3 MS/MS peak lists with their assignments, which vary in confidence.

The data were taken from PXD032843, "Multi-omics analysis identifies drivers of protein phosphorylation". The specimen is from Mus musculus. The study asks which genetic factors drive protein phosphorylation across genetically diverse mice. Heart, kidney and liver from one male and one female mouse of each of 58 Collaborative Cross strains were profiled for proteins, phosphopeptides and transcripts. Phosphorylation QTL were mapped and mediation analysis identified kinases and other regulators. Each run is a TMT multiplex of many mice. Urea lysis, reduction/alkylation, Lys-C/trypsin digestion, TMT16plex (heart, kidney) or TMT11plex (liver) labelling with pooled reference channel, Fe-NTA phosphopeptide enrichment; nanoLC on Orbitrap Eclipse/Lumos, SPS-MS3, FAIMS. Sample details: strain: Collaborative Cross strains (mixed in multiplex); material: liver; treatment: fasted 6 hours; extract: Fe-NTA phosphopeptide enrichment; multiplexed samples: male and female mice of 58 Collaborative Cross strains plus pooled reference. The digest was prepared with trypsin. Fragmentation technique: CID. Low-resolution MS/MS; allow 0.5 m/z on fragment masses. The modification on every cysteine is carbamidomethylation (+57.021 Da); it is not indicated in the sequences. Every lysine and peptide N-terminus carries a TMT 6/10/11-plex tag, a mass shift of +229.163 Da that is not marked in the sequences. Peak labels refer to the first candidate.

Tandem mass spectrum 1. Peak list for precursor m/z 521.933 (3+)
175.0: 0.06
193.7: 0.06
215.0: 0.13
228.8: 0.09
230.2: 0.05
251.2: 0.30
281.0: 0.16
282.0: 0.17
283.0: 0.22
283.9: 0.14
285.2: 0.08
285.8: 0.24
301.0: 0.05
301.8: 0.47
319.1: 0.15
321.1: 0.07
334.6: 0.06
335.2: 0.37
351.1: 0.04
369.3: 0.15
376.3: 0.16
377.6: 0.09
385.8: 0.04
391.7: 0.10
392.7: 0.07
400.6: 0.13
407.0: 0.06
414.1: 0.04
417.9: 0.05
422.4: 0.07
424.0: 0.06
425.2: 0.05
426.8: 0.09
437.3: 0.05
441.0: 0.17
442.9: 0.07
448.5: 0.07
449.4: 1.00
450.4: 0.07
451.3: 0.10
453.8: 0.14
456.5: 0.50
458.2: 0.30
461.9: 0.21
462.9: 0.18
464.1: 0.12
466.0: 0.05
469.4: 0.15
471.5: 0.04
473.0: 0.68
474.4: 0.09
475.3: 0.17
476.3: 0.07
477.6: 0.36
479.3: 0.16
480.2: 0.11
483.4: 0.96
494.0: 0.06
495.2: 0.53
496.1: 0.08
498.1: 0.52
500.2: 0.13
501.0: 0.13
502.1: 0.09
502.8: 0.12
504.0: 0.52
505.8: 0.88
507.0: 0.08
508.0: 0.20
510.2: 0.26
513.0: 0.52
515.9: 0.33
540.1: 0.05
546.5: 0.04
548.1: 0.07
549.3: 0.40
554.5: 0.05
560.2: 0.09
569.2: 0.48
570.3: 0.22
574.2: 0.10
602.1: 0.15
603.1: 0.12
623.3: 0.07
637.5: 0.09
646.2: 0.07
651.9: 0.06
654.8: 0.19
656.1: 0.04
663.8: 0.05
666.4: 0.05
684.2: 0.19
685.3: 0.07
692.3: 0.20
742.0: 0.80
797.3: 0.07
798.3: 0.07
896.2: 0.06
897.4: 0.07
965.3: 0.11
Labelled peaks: 175.0 (y1); 319.1 (y3); 456.5 (y4); 569.2 (y5); 684.2 (y6); 251.2 (b2(2+)); 441.0 (b5(2+)); 498.1 (b6(2+)); 623.3 (b8(2+)); 651.9 (b9(2+)); 464.1 (b10(3+)); 391.7 (b5-H3PO4(2+)); 505.8 (b7-H3PO4(2+)); 574.2 (b8-H3PO4(2+)); 228.8 (y4(2+) or y6(3+)); 483.4 (y9-H3PO4(2+) or b2-H2O); 515.9 (precursor-H2O(3+)); 685.3 (y6 13C)
Rank 1: RDS(ph)VLDIHGSR [almost certain]
Chemical formula: C59[13C]4H108N20[15N]O23P; Protein's organism: Mus musculus

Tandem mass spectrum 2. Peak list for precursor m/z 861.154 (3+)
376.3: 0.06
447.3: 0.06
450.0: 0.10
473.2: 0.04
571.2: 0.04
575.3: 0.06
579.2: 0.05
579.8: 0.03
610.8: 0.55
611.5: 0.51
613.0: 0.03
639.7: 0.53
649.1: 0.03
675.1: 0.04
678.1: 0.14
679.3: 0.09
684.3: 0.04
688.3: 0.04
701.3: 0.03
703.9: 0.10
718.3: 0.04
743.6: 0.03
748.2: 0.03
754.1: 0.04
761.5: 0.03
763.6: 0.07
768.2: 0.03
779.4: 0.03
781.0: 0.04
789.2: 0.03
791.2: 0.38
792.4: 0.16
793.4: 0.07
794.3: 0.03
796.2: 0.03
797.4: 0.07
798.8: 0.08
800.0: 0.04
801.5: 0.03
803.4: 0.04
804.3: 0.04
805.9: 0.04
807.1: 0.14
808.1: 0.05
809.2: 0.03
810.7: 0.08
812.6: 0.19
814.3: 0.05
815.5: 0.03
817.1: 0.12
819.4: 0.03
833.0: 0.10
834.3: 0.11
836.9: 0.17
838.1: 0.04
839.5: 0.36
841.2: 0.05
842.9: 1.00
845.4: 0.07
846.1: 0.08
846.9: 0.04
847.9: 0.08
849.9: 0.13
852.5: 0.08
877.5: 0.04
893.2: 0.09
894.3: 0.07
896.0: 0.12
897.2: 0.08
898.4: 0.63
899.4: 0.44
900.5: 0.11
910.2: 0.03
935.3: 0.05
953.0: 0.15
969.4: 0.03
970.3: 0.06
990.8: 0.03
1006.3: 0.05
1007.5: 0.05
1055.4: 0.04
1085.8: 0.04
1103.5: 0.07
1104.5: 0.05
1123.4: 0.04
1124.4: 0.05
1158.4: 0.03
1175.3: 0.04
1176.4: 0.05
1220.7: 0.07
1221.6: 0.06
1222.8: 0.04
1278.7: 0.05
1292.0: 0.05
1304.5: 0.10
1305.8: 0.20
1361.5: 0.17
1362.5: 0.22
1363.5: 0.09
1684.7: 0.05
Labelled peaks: 575.3 (y3); 688.3 (y4); 801.5 (y5); 898.4 (y6); 969.4 (y7); 1123.4 (y9); 1220.7 (y10); 610.8 (y10(2+)); 639.7 (y11(2+)); 703.9 (y12(2+)); 896.0 (y16(2+)); 953.0 (y17(2+)); 678.1 (b4); 791.2 (b5); 1304.5 (b10); 1361.5 (b11); 807.1 (b14(2+)); 842.9 (b15(2+)); 1103.5 (b20(2+)); 792.4 (b5 13C); 899.4 (y6 13C); 1221.6 (y10 13C)
Rank 1: S(ph)PALLPSTVEGPPGAPLLQAK [highly likely]
Chemical formula: C109[13C]8H196N25[15N]2O35P; Protein's organism: Mus musculus

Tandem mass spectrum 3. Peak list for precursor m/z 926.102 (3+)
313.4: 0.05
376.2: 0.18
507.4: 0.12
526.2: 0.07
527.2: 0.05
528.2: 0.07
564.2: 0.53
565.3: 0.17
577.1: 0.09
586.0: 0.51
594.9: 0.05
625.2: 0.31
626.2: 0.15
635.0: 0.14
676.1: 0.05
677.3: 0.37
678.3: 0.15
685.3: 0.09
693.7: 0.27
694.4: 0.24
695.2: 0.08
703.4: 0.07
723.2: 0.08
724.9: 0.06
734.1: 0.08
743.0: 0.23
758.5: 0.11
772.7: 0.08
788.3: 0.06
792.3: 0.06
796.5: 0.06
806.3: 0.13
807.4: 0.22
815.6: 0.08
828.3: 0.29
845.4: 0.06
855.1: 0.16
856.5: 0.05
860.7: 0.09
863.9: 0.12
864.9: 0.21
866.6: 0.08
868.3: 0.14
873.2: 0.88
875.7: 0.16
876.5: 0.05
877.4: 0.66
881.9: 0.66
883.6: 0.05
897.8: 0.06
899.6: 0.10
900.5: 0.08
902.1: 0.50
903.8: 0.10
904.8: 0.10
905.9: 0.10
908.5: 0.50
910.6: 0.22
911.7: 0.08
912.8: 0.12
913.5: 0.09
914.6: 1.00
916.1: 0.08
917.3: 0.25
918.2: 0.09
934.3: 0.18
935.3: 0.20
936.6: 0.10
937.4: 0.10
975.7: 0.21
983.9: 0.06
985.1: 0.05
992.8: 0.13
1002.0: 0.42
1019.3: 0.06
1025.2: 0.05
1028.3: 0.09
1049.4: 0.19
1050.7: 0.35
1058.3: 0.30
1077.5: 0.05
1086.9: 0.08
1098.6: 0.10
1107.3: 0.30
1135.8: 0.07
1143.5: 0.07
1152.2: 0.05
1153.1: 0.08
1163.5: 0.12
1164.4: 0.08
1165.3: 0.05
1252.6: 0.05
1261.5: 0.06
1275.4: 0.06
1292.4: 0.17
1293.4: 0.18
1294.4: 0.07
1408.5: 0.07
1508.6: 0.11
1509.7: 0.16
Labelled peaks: 376.2 (y1); 507.4 (y2); 564.2 (y3); 677.3 (y4); 806.3 (y5); 934.3 (y6); 1049.4 (y7); 1163.5 (y8); 1292.4 (y9); 1508.6 (y11); 983.9 (y15(2+)); 1025.2 (b7); 635.0 (b9(2+)); 685.3 (b10(2+)); 743.0 (b11(2+)); 807.4 (b12(2+)); 1050.7 (b16(2+)); 1107.3 (b17(2+)); 788.3 (y5-H2O); 917.3 (y6-NH3); 526.2 (b3-H2O); 792.3 (b5-H2O); 528.2 (b8-H3PO4(2+)); 586.0 (b9-H3PO4(2+)); 693.7 (b11-H3PO4(2+)); 758.5 (b12-H3PO4(2+)); 815.6 (b13-H3PO4(2+)); 873.2 (b14-H3PO4(2+)); 912.8 (b14-H2O(2+)); 1152.2 (b19-H3PO4(2+)); 1058.3 (b17-H3PO4(2+) or y16-H2O(2+)); 565.3 (y3 13C); 678.3 (y4 13C); 918.2 (y6-NH3 13C); 1164.4 (y8 13C)
Rank 1: RASVS(ph)TNQDTDENDQELGMK [about even]; else RAS(ph)VSTNQDTDENDQELGMK [about even]; else RASVST(ph)NQDTDENDQELGMK [less likely]
Protein's organism: Mus musculus